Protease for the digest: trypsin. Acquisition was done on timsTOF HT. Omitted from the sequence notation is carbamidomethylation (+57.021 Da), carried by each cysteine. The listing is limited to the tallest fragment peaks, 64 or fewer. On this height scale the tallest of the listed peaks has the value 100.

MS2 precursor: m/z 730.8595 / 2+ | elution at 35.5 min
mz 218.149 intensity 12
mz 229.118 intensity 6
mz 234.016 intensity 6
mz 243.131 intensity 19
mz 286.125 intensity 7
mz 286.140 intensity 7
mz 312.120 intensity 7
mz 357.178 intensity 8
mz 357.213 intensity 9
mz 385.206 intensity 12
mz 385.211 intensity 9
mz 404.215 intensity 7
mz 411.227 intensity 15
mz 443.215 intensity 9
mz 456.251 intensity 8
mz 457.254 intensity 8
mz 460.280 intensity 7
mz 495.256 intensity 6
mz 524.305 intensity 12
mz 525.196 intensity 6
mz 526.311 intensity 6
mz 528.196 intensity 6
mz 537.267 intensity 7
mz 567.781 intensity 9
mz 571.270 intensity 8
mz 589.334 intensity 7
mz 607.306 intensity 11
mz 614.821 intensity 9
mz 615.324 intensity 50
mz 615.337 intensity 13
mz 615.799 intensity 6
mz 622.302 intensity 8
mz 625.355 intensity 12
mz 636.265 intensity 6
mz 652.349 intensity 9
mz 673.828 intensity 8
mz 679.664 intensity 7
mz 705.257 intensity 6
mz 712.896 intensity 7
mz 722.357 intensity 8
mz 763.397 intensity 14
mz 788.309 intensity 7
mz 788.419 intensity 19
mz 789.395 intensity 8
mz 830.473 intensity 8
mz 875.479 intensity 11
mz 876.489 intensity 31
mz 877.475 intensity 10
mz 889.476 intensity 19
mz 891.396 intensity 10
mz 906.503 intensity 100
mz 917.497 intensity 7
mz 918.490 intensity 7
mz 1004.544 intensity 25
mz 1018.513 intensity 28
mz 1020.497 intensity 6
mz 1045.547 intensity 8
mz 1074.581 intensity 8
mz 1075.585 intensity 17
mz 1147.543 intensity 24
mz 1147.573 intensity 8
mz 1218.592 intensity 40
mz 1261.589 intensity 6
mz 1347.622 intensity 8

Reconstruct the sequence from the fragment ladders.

The precursor ion (m/z 730.8595, charge 2+) has a neutral mass of 1459.704 Da.

The y ladder begins at 19.018 (water plus a proton) and is read from the C-terminus:
y? 411.227: +392.209 = a gap that this step does not resolve
y? 524.305: +113.078 = L/I
y? 625.355: +101.050 = T
y? 788.419: +163.064 = Y
y? 889.476: +101.057 = T
y? 1018.513: +129.037 = E
y? 1147.543: +129.030 = E
y? 1218.592: +71.049 = A
y? 1347.622: +129.030 = E
The last y ion falls 113.09 short of MH+, which corresponds to L/I

b series from the N-terminal end, starting value H+ (1.007):
b2 243.131: +242.124 = possibly E + L/I, or K + N (order not shown)
b4 443.215: +200.084 = possibly A + E (order not shown)

These singly charged ions give only part of the sequence: LEAEETYTL{392.209}. Leu and Ile weigh the same, so both are written L.

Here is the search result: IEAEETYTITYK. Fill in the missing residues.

392.209 = TYK (calculated 392.206)
Whole peptide: calculated 1459.708 Da, measured 1459.704.

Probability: 99%
Peak labels:
243.131 b2
411.227 y3
443.215 b4
524.305 y4
625.355 y5
722.357 precursor-NH3^2
788.419 y6
889.476 y7
1018.513 y8
1147.543 y9
1218.592 y10
1347.622 y11
Probably mixed in: VGEVAQLNSTIEAK [z=2] - y2 218.149, b3 286.140, b4 385.206, y4 460.280, y8 875.479, y10 1074.581